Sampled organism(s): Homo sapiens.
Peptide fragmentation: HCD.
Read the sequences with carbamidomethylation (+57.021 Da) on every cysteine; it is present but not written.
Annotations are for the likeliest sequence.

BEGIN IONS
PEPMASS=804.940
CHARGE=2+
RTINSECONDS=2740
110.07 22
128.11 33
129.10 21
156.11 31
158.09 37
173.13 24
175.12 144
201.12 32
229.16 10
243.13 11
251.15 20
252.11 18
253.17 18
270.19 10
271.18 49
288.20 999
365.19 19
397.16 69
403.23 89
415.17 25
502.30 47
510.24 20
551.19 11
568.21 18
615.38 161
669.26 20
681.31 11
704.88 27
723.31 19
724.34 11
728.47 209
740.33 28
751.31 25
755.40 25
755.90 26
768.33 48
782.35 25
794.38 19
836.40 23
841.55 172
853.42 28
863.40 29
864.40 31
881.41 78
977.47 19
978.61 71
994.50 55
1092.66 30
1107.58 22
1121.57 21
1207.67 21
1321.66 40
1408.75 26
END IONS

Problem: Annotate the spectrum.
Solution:
- y1 +R, 175.12
- y2 +L, 288.20
- y3 +D, 403.23
- y4 +V, 502.30
- y5 +L, 615.38
- y6 +I, 728.47
- y7 +L, 841.55
- y8 +H, 978.61
- y9 +N, 1092.66
- y13, 1408.75
- y13 2+, 704.88
- y14 2+ +T, 755.40
- b2 +VT, 201.12
- b8, 768.33
- b9 +L, 881.41
- b10 +I, 994.50
- b11 +L, 1107.58
- b13 +VD, 1321.66
- y1-NH3, 158.09
- y2-H2O, 270.19
- y2-NH3, 271.18
- b8-NH3, 751.31
- b9-H2O, 863.40
- b9-NH3, 864.40
- b10-NH3, 977.47
- a2, 173.13
- a8, 740.33
- a9, 853.42
- internal-HL, 251.15
- internal-NH, 252.11
- internal-NHL, 365.19
- Imm-H, 110.07
- y14 2+ M+1, 755.90

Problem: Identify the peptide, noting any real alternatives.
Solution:
1. VTGGSDNHLILVDLR | 99%

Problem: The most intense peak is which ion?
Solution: The ion observed at m/z 288.20 is y2. It represents the last 2 residues (LR), charge 1+.

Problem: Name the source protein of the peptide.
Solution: Serine hydroxymethyltransferase, cytosolic (SHMT1, P34896), residues 350 to 364.

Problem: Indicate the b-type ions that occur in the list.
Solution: b2, b8, b9, b10, b11 and b13.

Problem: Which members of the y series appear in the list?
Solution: y1, y2, y3, y4, y5, y6, y7, y8, y9, y13 and y14.